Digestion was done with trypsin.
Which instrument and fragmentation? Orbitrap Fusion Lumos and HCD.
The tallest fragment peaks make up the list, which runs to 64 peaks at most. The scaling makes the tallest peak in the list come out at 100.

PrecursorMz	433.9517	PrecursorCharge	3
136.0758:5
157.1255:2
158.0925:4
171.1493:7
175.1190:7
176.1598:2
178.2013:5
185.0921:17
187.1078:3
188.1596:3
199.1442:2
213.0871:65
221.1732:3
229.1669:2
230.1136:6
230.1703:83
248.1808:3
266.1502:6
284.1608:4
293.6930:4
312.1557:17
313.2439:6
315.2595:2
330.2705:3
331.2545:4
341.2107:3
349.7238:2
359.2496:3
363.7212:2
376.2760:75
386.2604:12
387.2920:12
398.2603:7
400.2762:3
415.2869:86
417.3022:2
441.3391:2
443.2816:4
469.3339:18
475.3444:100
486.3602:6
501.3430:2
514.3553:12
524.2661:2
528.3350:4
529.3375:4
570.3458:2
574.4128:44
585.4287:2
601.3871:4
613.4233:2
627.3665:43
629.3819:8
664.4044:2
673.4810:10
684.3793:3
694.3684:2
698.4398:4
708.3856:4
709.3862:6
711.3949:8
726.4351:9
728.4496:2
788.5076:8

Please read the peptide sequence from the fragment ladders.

The precursor's neutral mass is 1298.833 Da, given m/z 433.9517 and charge 3+.

The y series goes from the C-terminus, and its starting value is water plus a proton (19.018):
y1 376.2760: +357.2582 = K(+229.16)
y2 475.3444: +99.0684 = V
y3 574.4128: +99.0684 = V
y4 673.4810: +99.0682 = V
y5 788.5076: +115.0266 = D
From the final y ion to the full peptide (MH+): 511.33 = an unassigned stretch

b ions, from the N-terminus, starting at a proton (1.007):
b2 415.2869: +414.2796 = a gap that fits G + K(+229.16) (order open)
b4 627.3665: +212.0796 = a gap that fits D + P (order open)
b5 726.4351: +99.0686 = V
MH+ minus water minus the last b ion: 555.39 = an unassigned stretch

Given the precursor mass, the b ion at 415.2869 and the y ion at 788.5076 break bonds that are 97.05 apart: P

Putting the steps together: <414.2796>PDVVVK[TMT6plex]. This is not a full sequence.

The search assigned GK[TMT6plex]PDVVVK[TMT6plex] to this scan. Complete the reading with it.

414.2796 = GK[TMT6plex] (calculated 414.279)
Total: 1298.833 Da calculated, 1298.833 Da from the precursor.

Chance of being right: 0.99
Ions assigned: int. PD-CO 185.0921; b(2)-H2O++ 199.1442; int. PD 213.0871; tag ion 230.1703; int. PDV 312.1557; y(1)-NH3 359.2496; b(5)++ 363.7212; y(1) 376.2760; a(2) 387.2920; b(2)-NH3 398.2603; b(2) 415.2869; y(6)++ 443.2816; y(2) 475.3444; int. K[TMT6plex]PD 570.3458; y(3) 574.4128; b(4) 627.3665; y(4) 673.4810; a(5) 698.4398; b(5) 726.4351; y(5) 788.5076